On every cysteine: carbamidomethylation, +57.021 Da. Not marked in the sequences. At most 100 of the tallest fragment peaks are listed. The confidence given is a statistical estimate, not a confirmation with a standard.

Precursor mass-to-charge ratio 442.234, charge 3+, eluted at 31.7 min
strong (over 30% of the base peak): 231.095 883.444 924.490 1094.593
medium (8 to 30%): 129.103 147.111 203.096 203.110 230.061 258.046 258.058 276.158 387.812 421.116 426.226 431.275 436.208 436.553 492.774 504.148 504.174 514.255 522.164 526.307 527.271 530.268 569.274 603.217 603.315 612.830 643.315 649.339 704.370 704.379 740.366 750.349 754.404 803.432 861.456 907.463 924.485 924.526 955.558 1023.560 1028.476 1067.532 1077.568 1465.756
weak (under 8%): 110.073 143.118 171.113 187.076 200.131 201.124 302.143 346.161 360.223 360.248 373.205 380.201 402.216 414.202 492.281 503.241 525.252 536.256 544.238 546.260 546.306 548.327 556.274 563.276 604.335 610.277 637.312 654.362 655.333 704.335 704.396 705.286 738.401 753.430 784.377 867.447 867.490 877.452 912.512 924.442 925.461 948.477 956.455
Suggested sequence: TEAVGNVQHIEK (0.99)
Modifications: none | Molecular formula: C56H93N17O20 | Calculated mass: 1323.6783 Da | Share of listed intensity explained: 29% | Bonds covered: 8 of 11 | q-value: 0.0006 | Source protein: Ezrin-radixin-moesin-binding phosphoprotein 50 (D915_003735, A0A4E0RVM7) | Residues: 32-43 | Measured neutral mass: 1323.680 Da | Residues the ladder does not order: T1-E2, G5-N6, H9-I10
Assignments: 147.111 y1 | 276.158 y2 | 526.307 y4 | 654.362 y5 | 753.430 y6 | 924.490 y8 | 1023.560 y9 | 1094.593 y10 | 231.095 b2 | 129.103 y1-18 | 907.463 y8-17 | 1077.568 y10-17 | 603.315 y11-18^2 | 436.553 prec-17^3 | 110.073 imm. H

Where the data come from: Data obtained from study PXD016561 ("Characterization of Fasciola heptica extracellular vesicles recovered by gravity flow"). The sample comes from Fasciola hepatica. Experimental condition: material: extracellular vesicles from excretory-secretory products; time: adult stage, 5 h culture; extract: gravity flow dialysis isolation. Digestion of the proteins employed trypsin.